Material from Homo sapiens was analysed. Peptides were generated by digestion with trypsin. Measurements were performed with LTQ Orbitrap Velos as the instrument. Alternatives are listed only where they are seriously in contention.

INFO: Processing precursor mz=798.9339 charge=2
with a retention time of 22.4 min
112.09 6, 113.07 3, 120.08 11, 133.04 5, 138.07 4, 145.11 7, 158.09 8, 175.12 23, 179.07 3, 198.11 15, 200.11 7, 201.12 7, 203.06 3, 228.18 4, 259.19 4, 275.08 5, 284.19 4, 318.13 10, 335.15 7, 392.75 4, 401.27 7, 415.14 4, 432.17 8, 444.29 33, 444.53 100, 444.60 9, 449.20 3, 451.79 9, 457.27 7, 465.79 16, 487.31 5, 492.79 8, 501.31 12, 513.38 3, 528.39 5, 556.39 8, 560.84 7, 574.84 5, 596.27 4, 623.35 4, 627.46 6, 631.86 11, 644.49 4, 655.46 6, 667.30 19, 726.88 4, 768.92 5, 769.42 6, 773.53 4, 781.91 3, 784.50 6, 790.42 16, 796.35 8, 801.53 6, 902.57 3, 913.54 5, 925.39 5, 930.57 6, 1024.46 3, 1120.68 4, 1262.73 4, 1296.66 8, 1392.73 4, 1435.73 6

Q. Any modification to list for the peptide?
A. Yes, it carries an iTRAQ 4-plex tag on the N-terminus, an iTRAQ 4-plex tag on K2 and carbamidomethylation on C9.

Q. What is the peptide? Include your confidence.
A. [+144.1021]-RK[+144.1021]VEEAFNC[+57.0215]R (99%)

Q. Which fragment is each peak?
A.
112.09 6 imm R-NH3, 113.07 3 ?, 120.08 11 imm F, 133.04 5 imm C(cam), 138.07 4 ?, 145.11 7 cleaved tag, 158.09 8 y1-NH3, 175.12 23 y1, 179.07 3 ?, 198.11 15 ?, 200.11 7 ?, 201.12 7 ?, 203.06 3 ?, 228.18 4 ?, 259.19 4 ?, 275.08 5 NC[+57.0215] internal, 284.19 4 ?, 318.13 10 y2-NH3, 335.15 7 y2, 392.75 4 ?, 401.27 7 ?, 415.14 4 ?, 432.17 8 y3-NH3, 444.29 33 ?, 444.53 100 ?, 444.60 9 ?, 449.20 3 y3, 451.79 9 ?, 457.27 7 b5-NH3++, 465.79 16 b5++, 487.31 5 ?, 492.79 8 b6-NH3++, 501.31 12 b6++, 513.38 3 ?, 528.39 5 ?, 556.39 8 b2-NH3, 560.84 7 ?, 574.84 5 b7++, 596.27 4 y4, 623.35 4 b8-NH3++, 627.46 6 ?, 631.86 11 b8++, 644.49 4 a3, 655.46 6 b3-NH3, 667.30 19 y5, 726.88 4 ?, 768.92 5 ?, 769.42 6 ?, 773.53 4 a4, 781.91 3 ?, 784.50 6 b4-NH3, 790.42 16 prec-NH3++, 796.35 8 y6, 801.53 6 b4, 902.57 3 a5, 913.54 5 b5-NH3, 925.39 5 y7, 930.57 6 b5, 1024.46 3 y8, 1120.68 4 ?, 1262.73 4 ?, 1296.66 8 y9, 1392.73 4 ?, 1435.73 6 ?